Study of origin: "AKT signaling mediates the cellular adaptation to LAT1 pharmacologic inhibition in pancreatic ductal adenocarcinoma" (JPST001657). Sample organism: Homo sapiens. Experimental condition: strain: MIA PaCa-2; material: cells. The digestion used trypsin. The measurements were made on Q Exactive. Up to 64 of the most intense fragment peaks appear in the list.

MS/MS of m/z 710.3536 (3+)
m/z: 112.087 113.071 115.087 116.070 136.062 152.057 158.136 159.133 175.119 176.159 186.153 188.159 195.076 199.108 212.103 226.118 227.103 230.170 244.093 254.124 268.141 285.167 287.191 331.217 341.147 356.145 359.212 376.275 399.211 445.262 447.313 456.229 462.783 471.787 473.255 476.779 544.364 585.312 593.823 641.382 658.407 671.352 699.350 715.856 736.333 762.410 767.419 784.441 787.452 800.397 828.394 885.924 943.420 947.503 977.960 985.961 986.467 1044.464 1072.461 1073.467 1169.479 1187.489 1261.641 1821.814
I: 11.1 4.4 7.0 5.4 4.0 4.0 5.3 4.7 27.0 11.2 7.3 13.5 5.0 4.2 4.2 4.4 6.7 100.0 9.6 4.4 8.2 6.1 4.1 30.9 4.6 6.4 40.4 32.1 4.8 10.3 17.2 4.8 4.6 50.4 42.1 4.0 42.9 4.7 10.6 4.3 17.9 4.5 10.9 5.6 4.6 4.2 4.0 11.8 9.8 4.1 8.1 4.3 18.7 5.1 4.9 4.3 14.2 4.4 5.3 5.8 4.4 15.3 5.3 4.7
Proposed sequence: (tmt)-ENPEEDEDQRNPAK(tmt)
Confidence: 99%
Other possibilities: none close
Molecular formula: C82[13C]8H143N23[15N]2O34
Monoisotopic mass: 2128.0438 Da
Precursor mass error: -2.3 ppm
Intensity explained: 74%
Bond coverage: 11 of 13
Precursor neutral mass: 2128.039 Da
Order not fixed by the main ion series: P3-E4, Q9-R10
Peak assignments: R-NH3 immonium (112.087), int PE-CO (199.108), int NP (212.103), int PE (227.103), tag ion (230.170), int DQ (244.093), int QR (285.167), a1 (331.217), int NPE (341.147), int PEE (356.145), b1 (359.212), y1 (376.275), int QRN (399.211), a2 (445.262), y2 (447.313), b2-NH3 (456.229), y6++ (471.787), b2 (473.255), y3 (544.364), y8-NH3++ (585.312), y8++ (593.823), y4-NH3 (641.382), y4 (658.407), a4 (671.352), b4 (699.350), y10++ (715.856), b10++ (736.333), a5 (800.397), b5 (828.394), y13++ (885.924), b6 (943.420), a7 (1044.464), b7 (1072.461), b7 iso1 (1073.467), b8-H2O (1169.479), b8 (1187.489)